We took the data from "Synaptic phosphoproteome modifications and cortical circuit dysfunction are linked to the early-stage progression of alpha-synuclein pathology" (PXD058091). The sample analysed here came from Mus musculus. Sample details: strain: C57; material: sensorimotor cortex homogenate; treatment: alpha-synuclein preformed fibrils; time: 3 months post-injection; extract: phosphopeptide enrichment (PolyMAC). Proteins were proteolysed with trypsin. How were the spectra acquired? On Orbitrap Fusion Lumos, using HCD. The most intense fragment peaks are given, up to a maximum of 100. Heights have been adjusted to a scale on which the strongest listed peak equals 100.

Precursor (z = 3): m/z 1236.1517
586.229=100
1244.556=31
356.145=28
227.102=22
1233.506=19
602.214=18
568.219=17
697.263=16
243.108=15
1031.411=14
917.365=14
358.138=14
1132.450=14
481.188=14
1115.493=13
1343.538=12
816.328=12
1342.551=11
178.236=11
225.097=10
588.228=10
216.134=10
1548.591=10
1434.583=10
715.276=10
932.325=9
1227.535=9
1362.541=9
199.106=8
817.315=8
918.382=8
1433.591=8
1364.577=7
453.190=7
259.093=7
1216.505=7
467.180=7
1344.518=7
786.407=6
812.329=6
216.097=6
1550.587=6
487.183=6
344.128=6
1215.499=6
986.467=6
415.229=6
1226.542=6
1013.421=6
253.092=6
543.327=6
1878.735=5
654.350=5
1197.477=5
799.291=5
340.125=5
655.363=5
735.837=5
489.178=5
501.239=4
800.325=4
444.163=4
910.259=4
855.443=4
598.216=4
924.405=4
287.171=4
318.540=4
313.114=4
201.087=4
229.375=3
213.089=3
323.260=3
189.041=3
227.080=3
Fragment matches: 243.108 y2, 358.138 y3, 489.178 y4, 586.229 y5, 715.276 y6, 816.328 y7, 917.365 y8, 1031.411 y9, 1132.450 y10, 1233.506 y11, 1362.541 y12, 1433.591 y13, 1548.591 y14, 1878.735 y17, 216.134 b2, 287.171 b3, 415.229 b4, 543.327 b5, 786.407 b7, 1342.551 b11, 225.097 y2-H2O, 340.125 y3-H2O, 568.219 y5-H2O, 697.263 y6-H2O, 1215.499 y11-H2O, 1344.518 y12-H2O, 199.106 b2-NH3, 654.350 b6-H2O, 855.443 b8-H3PO4, 986.467 b9-H3PO4, 1115.493 b10-H3PO4, 1244.556 b11-H3PO4, 735.837 b13-H3PO4 2+, 201.087 internal-AE, 216.097 internal-SQ, 227.102 internal-EP, 253.092 internal-DH, 259.093 internal-EE, 344.128 internal-PMD, 356.145 internal-EEP, 481.188 internal-PMDH, 487.183 internal-MEEP, 602.214 internal-PEEMD, 1216.505 y11-H2O iso1, 1434.583 y13 iso1
Call: SKAQKENS(ph)MEEPEEMDSQDAETTNTTEPMDHS
How sure: near certain
Modifications: phosphorylation on S8
Molecular formula: C142H225N40O68PS3
Calculated mass: 3705.4278 Da
Matched intensity: 76%
Source protein: Deubiquitinating protein VCPIP1 (Vcpip1, Q8CDG3)
Location: 1189-1220
Organism: Mus musculus
Measured neutral mass: 3705.433 Da